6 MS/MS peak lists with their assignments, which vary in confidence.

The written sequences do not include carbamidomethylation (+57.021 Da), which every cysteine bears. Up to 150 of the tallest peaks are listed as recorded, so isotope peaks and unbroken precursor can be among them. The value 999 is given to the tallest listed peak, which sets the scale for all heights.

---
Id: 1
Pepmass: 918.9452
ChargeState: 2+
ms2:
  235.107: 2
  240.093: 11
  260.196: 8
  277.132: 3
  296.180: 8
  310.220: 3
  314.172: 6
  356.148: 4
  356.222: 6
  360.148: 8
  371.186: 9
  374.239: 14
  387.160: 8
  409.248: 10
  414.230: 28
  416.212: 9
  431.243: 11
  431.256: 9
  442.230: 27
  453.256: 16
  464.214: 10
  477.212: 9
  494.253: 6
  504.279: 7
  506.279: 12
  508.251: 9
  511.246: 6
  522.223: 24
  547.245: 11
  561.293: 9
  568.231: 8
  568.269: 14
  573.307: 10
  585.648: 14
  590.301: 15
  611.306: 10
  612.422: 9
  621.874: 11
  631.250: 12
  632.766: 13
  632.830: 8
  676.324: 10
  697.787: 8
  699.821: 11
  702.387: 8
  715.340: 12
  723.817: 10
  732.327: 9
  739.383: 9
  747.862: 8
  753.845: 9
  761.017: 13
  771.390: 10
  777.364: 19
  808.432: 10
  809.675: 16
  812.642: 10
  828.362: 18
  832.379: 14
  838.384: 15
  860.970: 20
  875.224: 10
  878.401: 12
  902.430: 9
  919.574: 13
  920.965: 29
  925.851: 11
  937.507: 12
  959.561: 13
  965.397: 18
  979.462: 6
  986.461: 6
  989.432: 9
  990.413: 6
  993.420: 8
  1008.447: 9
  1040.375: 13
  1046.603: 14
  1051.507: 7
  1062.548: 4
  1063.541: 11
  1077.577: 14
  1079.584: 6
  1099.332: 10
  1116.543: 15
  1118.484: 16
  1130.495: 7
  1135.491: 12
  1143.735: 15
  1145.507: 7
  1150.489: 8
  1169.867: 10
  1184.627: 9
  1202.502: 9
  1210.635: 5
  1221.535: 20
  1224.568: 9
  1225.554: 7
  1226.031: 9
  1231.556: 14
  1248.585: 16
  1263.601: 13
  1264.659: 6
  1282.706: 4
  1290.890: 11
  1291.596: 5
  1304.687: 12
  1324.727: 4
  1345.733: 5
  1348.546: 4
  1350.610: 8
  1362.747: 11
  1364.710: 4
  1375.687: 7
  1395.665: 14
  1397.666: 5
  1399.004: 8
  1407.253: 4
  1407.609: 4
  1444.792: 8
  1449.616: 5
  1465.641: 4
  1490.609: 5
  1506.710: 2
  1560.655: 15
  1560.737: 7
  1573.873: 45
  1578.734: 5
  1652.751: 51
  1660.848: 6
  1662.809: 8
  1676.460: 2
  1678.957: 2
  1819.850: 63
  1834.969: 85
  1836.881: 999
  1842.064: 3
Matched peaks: y2 260.196, b3 314.172, y3 374.239, y4-NH3 414.230, y4 431.256, b4 442.230, y5 568.269, b6 702.387, y6 715.340, y12-NH3++ 753.845, y7 878.401, y8-H2O 989.432, y8-NH3 990.413, y9-NH3 1118.484, y9 1135.491, y10-NH3 1231.556, y10 1248.585, y11 1395.665, b13-NH3 1560.655, y13 1652.751, parent 1836.881
Candidate sequences:
#1 ALEQFLQEYFDGNLK with a sodium ion in place of a proton (+21.982 Da) (unlocalised), probability 40%

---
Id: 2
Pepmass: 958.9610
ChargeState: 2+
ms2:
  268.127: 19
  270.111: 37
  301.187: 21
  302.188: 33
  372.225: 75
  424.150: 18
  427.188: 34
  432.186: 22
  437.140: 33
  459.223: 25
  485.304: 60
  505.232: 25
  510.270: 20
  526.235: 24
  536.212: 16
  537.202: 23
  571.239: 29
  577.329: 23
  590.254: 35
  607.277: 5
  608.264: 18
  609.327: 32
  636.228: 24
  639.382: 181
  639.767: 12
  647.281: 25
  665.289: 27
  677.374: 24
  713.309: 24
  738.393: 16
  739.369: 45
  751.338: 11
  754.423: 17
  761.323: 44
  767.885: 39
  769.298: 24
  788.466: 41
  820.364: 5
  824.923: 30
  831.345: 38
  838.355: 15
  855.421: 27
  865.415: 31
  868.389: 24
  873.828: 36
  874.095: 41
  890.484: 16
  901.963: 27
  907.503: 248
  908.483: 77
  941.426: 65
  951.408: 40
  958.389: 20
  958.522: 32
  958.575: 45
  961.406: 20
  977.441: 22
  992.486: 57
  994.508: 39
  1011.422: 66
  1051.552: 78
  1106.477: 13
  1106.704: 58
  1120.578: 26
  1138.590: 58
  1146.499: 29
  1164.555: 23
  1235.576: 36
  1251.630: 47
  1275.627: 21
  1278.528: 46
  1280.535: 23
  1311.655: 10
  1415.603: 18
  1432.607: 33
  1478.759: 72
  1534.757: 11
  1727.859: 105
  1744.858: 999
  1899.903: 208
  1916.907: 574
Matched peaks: internal-GPP[+15.9949] 268.127, b3 270.111, y3 301.187, y4 372.225, y5 485.304, b7-H2O 590.254, b7 608.264, y7 639.382, b8-H2O 647.281, b8 665.289, y17++ 739.369, b9-H2O 761.323, y18++ 767.885, y10-NH3 890.484, y10 907.503, y12 1051.552, y13-H2O 1120.578, y13 1138.590, b15 1278.528, b17 1432.607, y18 1534.757, y20 1744.858, parent 1916.907
Candidate sequences:
#1 DGPP[+15.9949]GPAGNSGSPGNPGIAGPK, probability 70%

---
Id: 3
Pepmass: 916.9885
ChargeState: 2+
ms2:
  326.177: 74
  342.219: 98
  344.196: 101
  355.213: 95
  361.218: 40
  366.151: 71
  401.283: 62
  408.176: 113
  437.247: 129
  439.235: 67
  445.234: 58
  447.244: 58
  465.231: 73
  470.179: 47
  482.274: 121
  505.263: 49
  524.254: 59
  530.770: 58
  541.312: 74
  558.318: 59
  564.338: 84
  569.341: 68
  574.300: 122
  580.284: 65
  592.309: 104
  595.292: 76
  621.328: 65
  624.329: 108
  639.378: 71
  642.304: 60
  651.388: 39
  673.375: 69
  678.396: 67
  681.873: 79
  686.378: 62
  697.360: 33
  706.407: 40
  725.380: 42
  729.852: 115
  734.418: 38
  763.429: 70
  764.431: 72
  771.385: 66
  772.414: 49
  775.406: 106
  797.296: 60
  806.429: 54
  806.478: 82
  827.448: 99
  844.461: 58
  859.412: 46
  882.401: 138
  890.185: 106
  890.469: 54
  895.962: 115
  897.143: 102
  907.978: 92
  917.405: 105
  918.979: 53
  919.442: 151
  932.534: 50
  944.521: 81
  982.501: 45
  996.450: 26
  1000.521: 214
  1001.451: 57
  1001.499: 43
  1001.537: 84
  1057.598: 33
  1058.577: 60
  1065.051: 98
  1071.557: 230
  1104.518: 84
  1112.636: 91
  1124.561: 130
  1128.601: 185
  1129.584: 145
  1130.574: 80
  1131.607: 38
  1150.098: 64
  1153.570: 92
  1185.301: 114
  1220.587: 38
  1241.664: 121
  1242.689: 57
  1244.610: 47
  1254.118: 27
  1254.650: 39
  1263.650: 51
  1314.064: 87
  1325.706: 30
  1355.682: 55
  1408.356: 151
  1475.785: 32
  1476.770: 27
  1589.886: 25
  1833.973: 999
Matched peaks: b5-H2O 574.300, b5 592.309, y13++ 621.328, y7 775.406, b9 890.469, parent-H2O++ 907.978, y10-H2O 982.501, y10 1000.521, b11 1058.577, y11 1071.557, y12 1128.601, y13 1241.664, y15 1475.785
Candidate sequences:
#1 FPLSFLGAGPAPVFAADR, probability 85%
Calculated monoisotopic mass: 1831.9621 Da
Backbone bonds with an ion: 7 of 17

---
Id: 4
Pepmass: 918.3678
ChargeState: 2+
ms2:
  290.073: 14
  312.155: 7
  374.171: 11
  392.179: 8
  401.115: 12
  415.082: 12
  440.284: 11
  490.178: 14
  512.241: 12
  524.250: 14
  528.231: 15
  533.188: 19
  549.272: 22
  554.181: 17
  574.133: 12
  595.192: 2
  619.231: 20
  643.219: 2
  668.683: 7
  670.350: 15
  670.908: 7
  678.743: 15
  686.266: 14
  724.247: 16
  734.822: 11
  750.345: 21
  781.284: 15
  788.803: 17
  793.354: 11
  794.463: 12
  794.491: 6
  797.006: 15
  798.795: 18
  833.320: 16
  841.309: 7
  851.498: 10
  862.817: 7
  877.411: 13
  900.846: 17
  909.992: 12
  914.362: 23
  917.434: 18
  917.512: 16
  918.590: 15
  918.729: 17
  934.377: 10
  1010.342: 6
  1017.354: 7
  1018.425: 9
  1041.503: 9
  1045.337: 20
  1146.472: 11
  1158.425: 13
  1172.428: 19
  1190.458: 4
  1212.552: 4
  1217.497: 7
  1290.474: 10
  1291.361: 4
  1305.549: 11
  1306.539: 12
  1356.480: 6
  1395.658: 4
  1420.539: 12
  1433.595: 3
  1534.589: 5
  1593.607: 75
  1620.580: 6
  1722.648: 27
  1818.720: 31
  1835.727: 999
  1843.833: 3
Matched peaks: y4 549.272, b5 619.231, y13-NH3++ 788.803, y6 793.354, b7 841.309, y9 1146.472, b10 1172.428, y10 1217.497, y12 1433.595, y13 1593.607, y14 1722.648, parent 1835.727
Candidate sequences:
#1 IECESAETTEDCIEK with a sodium ion in place of a proton (+21.982 Da); the site is not settled, probability 40%

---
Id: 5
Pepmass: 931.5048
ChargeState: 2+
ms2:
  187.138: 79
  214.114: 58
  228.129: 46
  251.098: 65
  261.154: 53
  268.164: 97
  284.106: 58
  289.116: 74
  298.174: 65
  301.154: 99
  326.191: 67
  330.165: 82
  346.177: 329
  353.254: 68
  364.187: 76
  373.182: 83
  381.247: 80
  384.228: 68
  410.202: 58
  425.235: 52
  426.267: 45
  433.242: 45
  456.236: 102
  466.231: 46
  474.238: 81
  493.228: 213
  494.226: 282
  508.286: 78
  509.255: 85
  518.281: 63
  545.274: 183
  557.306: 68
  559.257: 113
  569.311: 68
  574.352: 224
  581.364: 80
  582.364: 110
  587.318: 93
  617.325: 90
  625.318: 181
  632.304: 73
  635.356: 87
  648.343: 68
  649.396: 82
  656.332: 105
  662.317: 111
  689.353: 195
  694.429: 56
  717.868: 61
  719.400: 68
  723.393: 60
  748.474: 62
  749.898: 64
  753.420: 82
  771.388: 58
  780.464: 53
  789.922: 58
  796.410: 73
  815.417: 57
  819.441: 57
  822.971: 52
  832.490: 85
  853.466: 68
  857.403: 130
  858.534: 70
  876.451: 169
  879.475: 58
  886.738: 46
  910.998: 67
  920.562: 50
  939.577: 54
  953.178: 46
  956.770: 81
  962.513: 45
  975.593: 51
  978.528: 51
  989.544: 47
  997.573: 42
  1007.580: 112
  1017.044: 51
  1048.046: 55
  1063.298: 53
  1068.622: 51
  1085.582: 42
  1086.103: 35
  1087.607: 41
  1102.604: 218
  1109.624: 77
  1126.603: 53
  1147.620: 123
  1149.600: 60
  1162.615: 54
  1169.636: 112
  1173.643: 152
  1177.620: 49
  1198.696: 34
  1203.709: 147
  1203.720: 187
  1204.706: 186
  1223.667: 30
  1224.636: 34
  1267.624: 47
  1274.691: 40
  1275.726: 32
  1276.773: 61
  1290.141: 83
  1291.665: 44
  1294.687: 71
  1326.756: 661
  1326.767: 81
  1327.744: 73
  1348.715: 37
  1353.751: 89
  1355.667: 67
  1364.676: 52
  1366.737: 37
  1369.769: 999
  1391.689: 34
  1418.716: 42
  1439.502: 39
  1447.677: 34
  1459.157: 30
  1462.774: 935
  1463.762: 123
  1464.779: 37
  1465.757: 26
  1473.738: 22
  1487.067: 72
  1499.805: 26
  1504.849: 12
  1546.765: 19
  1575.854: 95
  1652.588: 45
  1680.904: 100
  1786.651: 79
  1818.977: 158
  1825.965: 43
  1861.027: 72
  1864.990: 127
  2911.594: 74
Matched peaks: b2 251.098, y2 261.154, internal-PVA 268.164, internal-SLE 330.165, b3-H2O 346.177, b3 364.187, b4 493.228, y5 574.352, y10++ 587.318, internal-PVADEL 625.318, b6 689.353, y13++ 749.898, b8-H2O 857.403, y7 858.534, y9-NH3 1085.582, y9 1102.604, y10 1173.643, y12 1369.769, y15-H2O 1680.904
Candidate sequences:
#1 YSLEPVADELK[+43.0058]SLLNK, probability 90%
Calculated monoisotopic mass: 1860.9833 Da
Backbone bonds with an ion: 8 of 15

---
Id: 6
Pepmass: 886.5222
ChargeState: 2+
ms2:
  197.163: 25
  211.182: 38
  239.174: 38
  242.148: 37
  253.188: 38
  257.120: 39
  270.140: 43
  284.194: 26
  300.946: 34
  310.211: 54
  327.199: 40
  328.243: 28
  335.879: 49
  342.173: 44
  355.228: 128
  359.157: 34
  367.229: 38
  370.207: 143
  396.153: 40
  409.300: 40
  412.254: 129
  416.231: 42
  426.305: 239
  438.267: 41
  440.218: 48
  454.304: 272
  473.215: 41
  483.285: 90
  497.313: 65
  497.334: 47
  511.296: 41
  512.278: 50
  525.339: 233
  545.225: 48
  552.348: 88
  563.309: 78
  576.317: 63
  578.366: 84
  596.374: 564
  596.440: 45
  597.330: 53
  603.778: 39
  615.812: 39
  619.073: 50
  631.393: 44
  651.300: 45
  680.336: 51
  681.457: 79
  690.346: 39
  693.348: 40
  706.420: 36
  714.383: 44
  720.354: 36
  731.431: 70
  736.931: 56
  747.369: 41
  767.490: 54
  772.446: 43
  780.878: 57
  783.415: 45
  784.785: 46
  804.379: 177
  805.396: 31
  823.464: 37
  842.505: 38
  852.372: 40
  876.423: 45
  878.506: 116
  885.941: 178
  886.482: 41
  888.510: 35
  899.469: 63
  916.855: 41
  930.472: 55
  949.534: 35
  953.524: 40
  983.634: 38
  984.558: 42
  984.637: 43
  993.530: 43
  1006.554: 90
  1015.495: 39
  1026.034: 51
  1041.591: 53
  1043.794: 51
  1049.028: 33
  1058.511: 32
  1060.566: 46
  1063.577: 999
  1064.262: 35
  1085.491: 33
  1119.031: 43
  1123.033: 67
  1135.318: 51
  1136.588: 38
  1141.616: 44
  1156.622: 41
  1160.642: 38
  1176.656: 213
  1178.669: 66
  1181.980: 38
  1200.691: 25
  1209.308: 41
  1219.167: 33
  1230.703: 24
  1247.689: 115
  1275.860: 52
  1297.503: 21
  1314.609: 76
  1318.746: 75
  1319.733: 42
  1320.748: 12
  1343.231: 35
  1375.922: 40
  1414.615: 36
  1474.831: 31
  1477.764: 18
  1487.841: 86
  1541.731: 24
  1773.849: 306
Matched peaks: internal-VAA 242.148, internal-LIG 284.194, b4 355.228, internal-TEQ 359.157, a5 426.305, b5 454.304, b6 525.339, b7-H2O 578.366, b7 596.374, y6 731.431, y7 878.506, y8 949.534, y9 1006.554, b12 1041.591, y10 1063.577, y11 1176.656, y12 1247.689, y13 1318.746, y15 1474.831
Candidate sequences:
#1 ALIGVAAIGGAFTEQILK, probability 99%
Calculated monoisotopic mass: 1771.0244 Da
Backbone bonds with an ion: 10 of 17

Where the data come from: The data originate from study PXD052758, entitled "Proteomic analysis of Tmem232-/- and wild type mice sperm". Sample from Mus musculus. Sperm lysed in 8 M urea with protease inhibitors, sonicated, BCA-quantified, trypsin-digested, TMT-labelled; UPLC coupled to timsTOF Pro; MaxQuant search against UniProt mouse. Enzyme used for proteolysis: trypsin. Measured on timsTOF Pro. Fragment peaks have been charge-reduced to 1+ wherever their charge could be determined.